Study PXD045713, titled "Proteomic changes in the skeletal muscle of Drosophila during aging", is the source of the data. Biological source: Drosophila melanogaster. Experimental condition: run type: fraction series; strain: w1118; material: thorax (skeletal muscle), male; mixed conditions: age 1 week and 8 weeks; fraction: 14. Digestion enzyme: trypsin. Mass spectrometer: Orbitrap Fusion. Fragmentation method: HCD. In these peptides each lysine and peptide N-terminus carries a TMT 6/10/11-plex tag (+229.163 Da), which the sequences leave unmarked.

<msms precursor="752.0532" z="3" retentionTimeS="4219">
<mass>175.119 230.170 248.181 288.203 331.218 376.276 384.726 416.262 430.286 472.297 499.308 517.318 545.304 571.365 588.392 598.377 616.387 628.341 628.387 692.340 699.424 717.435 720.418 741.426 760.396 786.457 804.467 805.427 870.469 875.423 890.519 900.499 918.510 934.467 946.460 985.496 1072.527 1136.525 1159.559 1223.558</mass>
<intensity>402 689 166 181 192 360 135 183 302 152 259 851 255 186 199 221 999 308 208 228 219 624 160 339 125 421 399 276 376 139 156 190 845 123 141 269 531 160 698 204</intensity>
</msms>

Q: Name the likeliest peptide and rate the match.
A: TVSVTSNLSSDELM(+15.99)EQLR
Confidence in the match: near certain

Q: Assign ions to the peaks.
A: y1 175.119, cleaved tag 230.170, y2 288.203, b1 331.218, y3 416.262, b2 430.286, b3-18 499.308, b3 517.318, y4 545.304, a4 588.392, b4-18 598.377, b4 616.387, y5-64 628.341, y5 692.340, b5-18 699.424, b5 717.435, y6-64 741.426, b6-18 786.457, b6 804.467, y6 805.427, y7-64 870.469, a7 890.519, b7-18 900.499, b7 918.510, y7 934.467, y8-64 985.496, y9-64 1072.527, y9 1136.525, y10-64 1159.559, y10 1223.558